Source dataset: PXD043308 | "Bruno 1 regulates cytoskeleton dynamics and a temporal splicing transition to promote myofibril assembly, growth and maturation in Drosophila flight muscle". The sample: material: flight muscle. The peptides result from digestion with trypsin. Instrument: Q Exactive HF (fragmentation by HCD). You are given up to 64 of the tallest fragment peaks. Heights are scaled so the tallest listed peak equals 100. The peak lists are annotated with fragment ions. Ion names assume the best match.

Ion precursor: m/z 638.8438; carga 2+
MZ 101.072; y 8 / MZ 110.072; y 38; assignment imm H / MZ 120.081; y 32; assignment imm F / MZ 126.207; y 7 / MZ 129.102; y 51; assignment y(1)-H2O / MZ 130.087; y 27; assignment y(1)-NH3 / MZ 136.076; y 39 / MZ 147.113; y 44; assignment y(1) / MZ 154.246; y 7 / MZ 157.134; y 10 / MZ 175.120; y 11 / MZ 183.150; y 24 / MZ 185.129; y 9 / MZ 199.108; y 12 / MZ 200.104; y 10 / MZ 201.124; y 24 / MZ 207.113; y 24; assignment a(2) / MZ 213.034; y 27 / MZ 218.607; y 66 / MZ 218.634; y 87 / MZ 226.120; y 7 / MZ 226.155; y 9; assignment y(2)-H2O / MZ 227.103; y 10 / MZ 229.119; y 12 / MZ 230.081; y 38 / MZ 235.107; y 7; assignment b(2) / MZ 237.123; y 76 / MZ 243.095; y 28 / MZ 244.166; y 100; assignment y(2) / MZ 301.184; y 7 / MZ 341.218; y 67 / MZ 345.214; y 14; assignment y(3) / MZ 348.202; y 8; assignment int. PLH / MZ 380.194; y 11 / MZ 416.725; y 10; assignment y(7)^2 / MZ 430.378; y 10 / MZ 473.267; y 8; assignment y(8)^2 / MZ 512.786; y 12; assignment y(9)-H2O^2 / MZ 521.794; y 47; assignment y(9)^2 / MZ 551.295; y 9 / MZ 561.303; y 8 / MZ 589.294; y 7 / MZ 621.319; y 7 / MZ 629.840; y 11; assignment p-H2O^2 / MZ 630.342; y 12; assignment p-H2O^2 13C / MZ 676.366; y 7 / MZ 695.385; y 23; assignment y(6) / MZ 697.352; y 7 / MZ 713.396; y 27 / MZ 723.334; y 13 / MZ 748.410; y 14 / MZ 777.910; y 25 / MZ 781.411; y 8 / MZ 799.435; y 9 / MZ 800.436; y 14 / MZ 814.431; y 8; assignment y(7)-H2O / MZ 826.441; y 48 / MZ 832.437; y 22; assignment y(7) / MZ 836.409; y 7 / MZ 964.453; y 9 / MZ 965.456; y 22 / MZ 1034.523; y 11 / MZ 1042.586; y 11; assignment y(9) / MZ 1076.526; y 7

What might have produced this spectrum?
FSPLHNVHTPK
Est. probability: 99%

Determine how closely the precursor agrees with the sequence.
Theory gives m/z 638.8435; the error is then +0.5 ppm.

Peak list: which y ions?
y1, y2, y3, y6, y7, y8 and y9.

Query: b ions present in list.
b2.